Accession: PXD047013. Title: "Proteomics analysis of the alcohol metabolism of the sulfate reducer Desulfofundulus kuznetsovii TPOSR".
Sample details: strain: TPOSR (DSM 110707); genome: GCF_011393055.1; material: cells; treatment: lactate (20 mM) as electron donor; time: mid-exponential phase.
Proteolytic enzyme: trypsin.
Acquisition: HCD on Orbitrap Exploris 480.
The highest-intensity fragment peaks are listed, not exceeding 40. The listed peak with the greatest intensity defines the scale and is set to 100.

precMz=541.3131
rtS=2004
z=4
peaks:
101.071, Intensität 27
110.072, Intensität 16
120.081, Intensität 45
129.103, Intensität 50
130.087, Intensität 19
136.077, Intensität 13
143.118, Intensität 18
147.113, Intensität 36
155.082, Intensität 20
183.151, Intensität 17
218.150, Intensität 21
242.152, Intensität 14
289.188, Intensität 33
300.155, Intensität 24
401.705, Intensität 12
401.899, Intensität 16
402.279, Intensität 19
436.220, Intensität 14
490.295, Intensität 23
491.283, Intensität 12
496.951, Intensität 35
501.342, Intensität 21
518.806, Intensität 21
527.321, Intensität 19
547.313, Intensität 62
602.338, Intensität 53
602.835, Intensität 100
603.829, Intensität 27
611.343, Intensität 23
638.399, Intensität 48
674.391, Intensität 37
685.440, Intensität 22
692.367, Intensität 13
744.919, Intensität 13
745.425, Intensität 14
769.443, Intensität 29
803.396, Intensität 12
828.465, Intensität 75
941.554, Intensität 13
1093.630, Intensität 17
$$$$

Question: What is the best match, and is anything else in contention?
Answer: IDKAVFPGIQGGPLMHVIAAK (prob. 0.99)

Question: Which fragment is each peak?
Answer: 602.84 y12-NH3++, 828.47 b8, 547.31 y11++, 129.10 y1-H2O, 638.40 y6, 120.08 immonium F, 674.39 b6, 147.11 y1, 496.95 y15+++, 289.19 y3, 769.44 y7, 101.07 immonium Q, 490.30 y9++, 611.34 y12++, 501.34 y5, 518.81 y10++, 218.15 y2, 155.08 int(PG), 527.32 b5, 130.09 y1-NH3, 402.28 y4, 1093.63 y11, 110.07 immonium H, 242.15 int(IQ), 745.43 y15++ isotope, 941.55 b9, 744.92 y15++